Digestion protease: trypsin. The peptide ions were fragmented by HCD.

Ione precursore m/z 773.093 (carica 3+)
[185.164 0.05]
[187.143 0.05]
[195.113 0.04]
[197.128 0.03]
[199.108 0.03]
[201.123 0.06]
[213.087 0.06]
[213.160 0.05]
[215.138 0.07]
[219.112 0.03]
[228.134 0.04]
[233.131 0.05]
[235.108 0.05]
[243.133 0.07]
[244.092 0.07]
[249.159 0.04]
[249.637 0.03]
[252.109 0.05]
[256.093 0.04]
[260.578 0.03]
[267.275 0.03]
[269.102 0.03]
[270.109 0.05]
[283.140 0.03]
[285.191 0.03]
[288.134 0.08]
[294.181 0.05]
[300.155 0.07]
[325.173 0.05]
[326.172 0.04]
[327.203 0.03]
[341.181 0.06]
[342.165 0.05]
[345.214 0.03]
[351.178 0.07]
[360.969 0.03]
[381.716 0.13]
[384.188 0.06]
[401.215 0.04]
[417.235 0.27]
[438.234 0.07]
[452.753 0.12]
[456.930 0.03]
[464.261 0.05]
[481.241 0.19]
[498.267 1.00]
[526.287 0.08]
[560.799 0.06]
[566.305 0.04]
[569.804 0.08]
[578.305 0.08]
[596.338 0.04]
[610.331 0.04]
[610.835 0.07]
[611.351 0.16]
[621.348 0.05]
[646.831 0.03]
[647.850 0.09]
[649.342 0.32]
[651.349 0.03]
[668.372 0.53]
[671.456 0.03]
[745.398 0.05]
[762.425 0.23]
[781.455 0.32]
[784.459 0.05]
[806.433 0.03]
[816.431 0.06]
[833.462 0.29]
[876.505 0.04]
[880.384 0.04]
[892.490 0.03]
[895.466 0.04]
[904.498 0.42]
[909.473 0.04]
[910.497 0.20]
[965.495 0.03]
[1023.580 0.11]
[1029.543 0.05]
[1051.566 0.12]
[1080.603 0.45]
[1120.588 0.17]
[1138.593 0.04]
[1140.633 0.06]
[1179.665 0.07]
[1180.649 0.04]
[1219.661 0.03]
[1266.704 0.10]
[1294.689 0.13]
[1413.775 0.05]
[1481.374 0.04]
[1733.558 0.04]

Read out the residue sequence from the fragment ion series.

Precursor: m/z 773.093; charge: 3+; neutral mass: 2316.257 Da.

y series, C-terminal residue first, counted from water plus a proton (19.018):
y? 401.215: +382.197 = residues not identified by this step
y? 498.267: +97.052 = P
y? 611.351: +113.084 = L/I
y? 668.372: +57.021 = G
y? 781.455: +113.083 = L/I
y? 910.497: +129.042 = E
y? 1023.580: +113.083 = L/I
y? 1080.603: +57.023 = G
y? 1179.665: +99.062 = V
y? 1266.704: +87.039 = S
y? 1413.775: +147.071 = F
Remainder from the last y ion to MH+: 903.49 = residues not identified by this step

Start at 1.007 (a proton) and follow the b series from the N-terminus:
b2 252.109: +251.102 = a gap that may be H + N (this step gives no order)
b3 351.178: +99.069 = V
b4 464.261: +113.083 = L/I
b5 578.305: +114.044 = N
b6 649.342: +71.037 = A
b7 762.425: +113.083 = L/I
b8 833.462: +71.037 = A
b9 904.498: +71.036 = A
b10 1051.566: +147.068 = F
b11 1138.593: +87.027 = S
b? 1294.689: +156.096 = a gap that may be R, or G + V (this step gives no order)

Reading, N- to C-terminus: <251.102>VLNALAAFSVGLELGLP<382.197> (unresolved stretches are given as masses). L = Leu or Ile.

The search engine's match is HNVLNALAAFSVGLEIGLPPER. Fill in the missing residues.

The gap of 251.102 is HN, calculated 251.102.
The gap of 382.197 is PER, calculated 382.196.
Calculated mass 2316.259 Da; observed 2316.257 Da.

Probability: 0.99
Peak labels: 401.22 y3, 498.27 y4, 249.64 y4²⁺, 611.35 y5, 668.37 y6, 781.46 y7, 910.50 y8, 1023.58 y9, 1080.60 y10, 1179.67 y11, 1266.70 y12, 1413.78 y13, 252.11 b2, 351.18 b3, 464.26 b4, 578.31 b5, 649.34 b6, 325.17 b6²⁺, 762.43 b7, 381.72 b7²⁺, 833.46 b8, 417.24 b8²⁺, 904.50 b9, 452.75 b9²⁺, 1051.57 b10, 526.29 b10²⁺, 1138.59 b11, 569.80 b11²⁺, 1294.69 b13, 647.85 b13²⁺, 384.19 y3-NH3, 481.24 y4-NH3, 651.35 y6-NH3, 892.49 y8-H2O, 745.40 b7-NH3, 816.43 b8-NH3, 1120.59 b11-H2O, 560.80 b11-H2O²⁺, 1219.66 b12-H2O, 610.33 b12-H2O²⁺, 621.35 a6, 876.51 a9, 185.16 internal-VL-CO, 195.11 internal-PP, 213.16 internal-VL, 215.14 internal-LE-CO, 219.11 internal-AF, 228.13 internal-LN, 235.11 internal-FS, 243.13 internal-LE, 300.16 internal-GLE, 327.20 internal-NVL